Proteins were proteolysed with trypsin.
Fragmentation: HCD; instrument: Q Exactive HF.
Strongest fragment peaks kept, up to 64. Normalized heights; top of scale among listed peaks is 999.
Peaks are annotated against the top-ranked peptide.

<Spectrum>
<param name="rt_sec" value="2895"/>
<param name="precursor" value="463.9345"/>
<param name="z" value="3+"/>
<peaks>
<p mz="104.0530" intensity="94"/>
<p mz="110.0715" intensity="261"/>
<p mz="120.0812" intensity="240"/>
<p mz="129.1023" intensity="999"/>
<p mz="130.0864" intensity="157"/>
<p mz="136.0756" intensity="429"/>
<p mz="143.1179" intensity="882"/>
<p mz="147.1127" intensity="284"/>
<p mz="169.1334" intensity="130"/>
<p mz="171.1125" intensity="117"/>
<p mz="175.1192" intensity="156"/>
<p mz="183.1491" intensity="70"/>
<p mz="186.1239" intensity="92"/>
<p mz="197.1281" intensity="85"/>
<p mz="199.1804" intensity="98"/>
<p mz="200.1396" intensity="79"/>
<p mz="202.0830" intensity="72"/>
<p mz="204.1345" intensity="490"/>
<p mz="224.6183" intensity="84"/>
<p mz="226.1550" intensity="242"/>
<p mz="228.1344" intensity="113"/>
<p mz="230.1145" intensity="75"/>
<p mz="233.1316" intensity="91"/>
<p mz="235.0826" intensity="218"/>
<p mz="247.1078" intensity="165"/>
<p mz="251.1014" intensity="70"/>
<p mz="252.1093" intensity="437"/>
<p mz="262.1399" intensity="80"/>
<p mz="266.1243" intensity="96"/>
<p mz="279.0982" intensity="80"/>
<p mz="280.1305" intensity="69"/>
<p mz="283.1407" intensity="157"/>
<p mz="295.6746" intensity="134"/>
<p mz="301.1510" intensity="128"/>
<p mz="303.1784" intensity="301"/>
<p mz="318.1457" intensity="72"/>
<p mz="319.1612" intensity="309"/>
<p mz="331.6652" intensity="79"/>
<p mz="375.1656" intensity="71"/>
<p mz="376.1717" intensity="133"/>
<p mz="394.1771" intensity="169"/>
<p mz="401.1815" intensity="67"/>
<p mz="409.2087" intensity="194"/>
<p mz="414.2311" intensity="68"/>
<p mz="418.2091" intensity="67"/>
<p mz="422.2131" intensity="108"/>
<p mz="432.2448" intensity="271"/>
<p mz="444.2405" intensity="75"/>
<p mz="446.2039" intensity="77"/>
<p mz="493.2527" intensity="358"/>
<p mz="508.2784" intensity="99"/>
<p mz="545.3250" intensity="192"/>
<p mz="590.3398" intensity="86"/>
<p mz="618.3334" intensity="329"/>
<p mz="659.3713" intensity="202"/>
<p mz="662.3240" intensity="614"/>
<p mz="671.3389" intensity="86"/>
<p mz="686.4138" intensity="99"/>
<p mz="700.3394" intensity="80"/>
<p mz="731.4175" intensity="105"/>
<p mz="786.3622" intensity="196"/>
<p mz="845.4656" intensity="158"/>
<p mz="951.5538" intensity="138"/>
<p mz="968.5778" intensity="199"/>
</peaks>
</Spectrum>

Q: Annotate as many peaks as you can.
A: 147.1127 y1 | 204.1345 y2 | 319.1612 y3 | 432.2448 y4 | 545.3250 y5 | 659.3713 y6 | 968.5778 y9 | 171.1125 b2 | 422.2131 b4 | 618.3334 b6 | 731.4175 b7 | 845.4656 b8 | 129.1023 y1-H2O | 130.0864 y1-NH3 | 186.1239 y2-H2O | 301.1510 y3-H2O | 951.5538 y9-NH3 | 414.2311 b8-H2O(2+) | 143.1179 a2 | 590.3398 a6 | 110.0715 imm. H

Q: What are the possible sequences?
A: GINHPVLNLLN(+0.98)GK 99%

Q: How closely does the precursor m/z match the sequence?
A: The calculated value is m/z 463.9331, and the resulting error is +2.9 ppm.

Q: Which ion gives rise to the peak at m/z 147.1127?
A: The peak at m/z 147.1127 is y1: the last residue (K), charge 1+.

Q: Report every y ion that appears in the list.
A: y1, y2, y3, y4, y5, y6 and y9.

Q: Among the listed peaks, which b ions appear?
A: b2, b4, b6, b7 and b8.